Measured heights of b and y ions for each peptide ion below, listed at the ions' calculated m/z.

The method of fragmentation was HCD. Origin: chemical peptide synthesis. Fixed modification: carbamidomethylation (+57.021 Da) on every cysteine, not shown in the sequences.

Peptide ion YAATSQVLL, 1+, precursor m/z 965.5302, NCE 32
MZ=235.11, i=879, label=b2
MZ=245.19, i=170, label=y2
MZ=306.14, i=829, label=b3
MZ=344.25, i=90, label=y3
MZ=407.19, i=849, label=b4
MZ=472.31, i=100, label=y4
MZ=494.22, i=250, label=b5
MZ=622.28, i=979, label=b6
MZ=721.35, i=999, label=b7
MZ=834.44, i=120, label=b8

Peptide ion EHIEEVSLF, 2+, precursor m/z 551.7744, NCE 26
MZ=166.09, i=999, label=y1
MZ=267.11, i=40, label=b2
MZ=279.17, i=270, label=y2
MZ=366.20, i=50, label=y3
MZ=369.18, i=10, label=b6^2+
MZ=380.19, i=70, label=b3
MZ=412.69, i=70, label=b7^2+
MZ=469.23, i=20, label=b8^2+
MZ=509.24, i=50, label=b4
MZ=638.28, i=180, label=b5
MZ=737.35, i=400, label=b6
MZ=824.38, i=719, label=b7
MZ=937.46, i=330, label=b8

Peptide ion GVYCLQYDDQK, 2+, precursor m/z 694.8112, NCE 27
MZ=147.11, i=90, label=y1
MZ=157.10, i=210, label=b2
MZ=275.17, i=260, label=y2
MZ=320.16, i=260, label=b3
MZ=390.20, i=180, label=y3
MZ=455.22, i=10, label=y7^2+
MZ=480.19, i=150, label=b4
MZ=505.23, i=310, label=y4
MZ=535.23, i=200, label=y8^2+
MZ=593.28, i=120, label=b5
MZ=616.77, i=729, label=y9^2+
MZ=668.29, i=739, label=y5
MZ=721.33, i=70, label=b6
MZ=796.35, i=699, label=y6
MZ=884.40, i=40, label=b7
MZ=909.43, i=999, label=y7
MZ=999.42, i=20, label=b8
MZ=1069.46, i=789, label=y8
MZ=1114.45, i=10, label=b9
MZ=1232.53, i=440, label=y9

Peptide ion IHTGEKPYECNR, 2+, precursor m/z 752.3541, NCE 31
MZ=175.12, i=40, label=y1
MZ=251.15, i=989, label=b2
MZ=289.16, i=30, label=y2
MZ=352.20, i=290, label=b3
MZ=409.22, i=30, label=b4
MZ=449.19, i=110, label=y3
MZ=483.73, i=30, label=y7^2+
MZ=538.26, i=150, label=b5
MZ=576.76, i=20, label=y9^2+
MZ=578.24, i=40, label=y4
MZ=627.28, i=619, label=y10^2+
MZ=666.36, i=160, label=b6
MZ=695.81, i=889, label=y11^2+
MZ=741.30, i=50, label=y5
MZ=838.35, i=999, label=y6
MZ=926.47, i=30, label=b8
MZ=966.45, i=270, label=y7
MZ=1055.52, i=40, label=b9
MZ=1095.49, i=80, label=y8
MZ=1152.51, i=500, label=y9
MZ=1253.56, i=989, label=y10
MZ=1390.62, i=20, label=y11

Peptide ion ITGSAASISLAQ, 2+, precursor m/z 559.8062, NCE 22
MZ=147.08, i=999, label=y1
MZ=215.14, i=48, label=b2
MZ=218.11, i=428, label=y2
MZ=331.20, i=48, label=y3
MZ=418.23, i=238, label=y4
MZ=430.23, i=95, label=b5
MZ=501.27, i=95, label=b6
MZ=531.31, i=95, label=y5
MZ=588.30, i=48, label=b7
MZ=618.35, i=95, label=y6
MZ=689.38, i=95, label=y7
MZ=701.38, i=143, label=b8
MZ=788.41, i=95, label=b9
MZ=901.50, i=95, label=b10
MZ=972.54, i=380, label=b11

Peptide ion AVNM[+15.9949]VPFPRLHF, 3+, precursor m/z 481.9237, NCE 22
MZ=166.09, i=111, label=y1
MZ=171.11, i=197, label=b2
MZ=285.16, i=25, label=b3
MZ=408.73, i=12, label=y6^2+
MZ=432.19, i=12, label=b4
MZ=457.26, i=111, label=y7^2+
MZ=506.79, i=86, label=y8^2+
MZ=580.31, i=74, label=y9^2+
MZ=637.33, i=999, label=y10^2+
MZ=639.84, i=25, label=b11^2+
MZ=669.38, i=37, label=y5
MZ=686.86, i=49, label=y11^2+
MZ=913.50, i=173, label=y7
MZ=1012.57, i=25, label=y8

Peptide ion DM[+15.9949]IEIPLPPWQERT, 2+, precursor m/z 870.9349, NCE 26
MZ=263.07, i=220, label=b2
MZ=276.17, i=20, label=y2
MZ=376.15, i=180, label=b3
MZ=405.21, i=20, label=y3
MZ=457.23, i=30, label=y7^2+
MZ=505.20, i=669, label=b4
MZ=533.27, i=20, label=y4
MZ=562.30, i=30, label=y9^2+
MZ=618.28, i=360, label=b5
MZ=618.84, i=40, label=y10^2+
MZ=715.33, i=50, label=b6
MZ=816.40, i=40, label=y6
MZ=828.42, i=110, label=b7
MZ=913.45, i=500, label=y7
MZ=1026.54, i=20, label=y8
MZ=1123.59, i=999, label=y9
MZ=1236.67, i=80, label=y10
MZ=1365.72, i=30, label=y11

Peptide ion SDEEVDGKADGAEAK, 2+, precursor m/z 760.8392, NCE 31
MZ=147.11, i=230, label=y1
MZ=203.07, i=350, label=b2
MZ=218.15, i=539, label=y2
MZ=332.11, i=460, label=b3
MZ=461.15, i=729, label=b4
MZ=475.25, i=470, label=y5
MZ=530.77, i=190, label=y11^2+
MZ=590.28, i=210, label=y6
MZ=595.29, i=190, label=y12^2+
MZ=659.81, i=410, label=y13^2+
MZ=661.32, i=360, label=y7
MZ=846.43, i=509, label=y9
MZ=961.46, i=999, label=y10
MZ=1060.53, i=300, label=y11
MZ=1189.57, i=220, label=y12

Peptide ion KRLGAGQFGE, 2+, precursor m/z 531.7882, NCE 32
MZ=148.06, i=300, label=y1
MZ=205.08, i=430, label=y2
MZ=285.20, i=80, label=b2
MZ=352.15, i=280, label=y3
MZ=356.22, i=200, label=b7^2+
MZ=429.75, i=250, label=b8^2+
MZ=455.31, i=40, label=b4
MZ=458.26, i=130, label=b9^2+
MZ=526.35, i=110, label=b5
MZ=583.37, i=180, label=b6
MZ=711.43, i=999, label=b7
MZ=858.49, i=250, label=b8
MZ=915.52, i=140, label=b9
MZ=934.47, i=70, label=y9

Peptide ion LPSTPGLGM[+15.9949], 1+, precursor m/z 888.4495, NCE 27
MZ=211.14, i=20, label=b2
MZ=223.07, i=20, label=y2
MZ=336.16, i=10, label=y3
MZ=399.22, i=40, label=b4
MZ=490.23, i=999, label=y5
MZ=553.30, i=40, label=b6
MZ=591.28, i=110, label=y6
MZ=666.38, i=90, label=b7
MZ=678.31, i=10, label=y7
MZ=723.40, i=40, label=b8
MZ=775.37, i=80, label=y8

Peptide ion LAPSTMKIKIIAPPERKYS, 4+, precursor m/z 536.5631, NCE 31
MZ=106.05, i=71, label=y1
MZ=185.13, i=428, label=b2
MZ=277.16, i=36, label=y4^2+
MZ=434.59, i=36, label=y11^3+
MZ=438.73, i=963, label=y7^2+
MZ=474.25, i=214, label=y8^2+
MZ=485.79, i=71, label=b9^2+
MZ=530.79, i=143, label=y9^2+
MZ=542.33, i=392, label=b10^2+
MZ=558.66, i=36, label=y14^3+
MZ=587.33, i=143, label=y10^2+
MZ=592.35, i=214, label=y15^3+
MZ=621.36, i=428, label=y16^3+
MZ=651.38, i=71, label=y11^2+
MZ=653.71, i=999, label=y17^3+
MZ=677.39, i=143, label=y18^3+
MZ=779.40, i=214, label=y6
MZ=876.46, i=535, label=y7
MZ=931.53, i=71, label=y16^2+
MZ=947.49, i=143, label=y8
MZ=1060.58, i=71, label=y9
MZ=1083.66, i=71, label=b10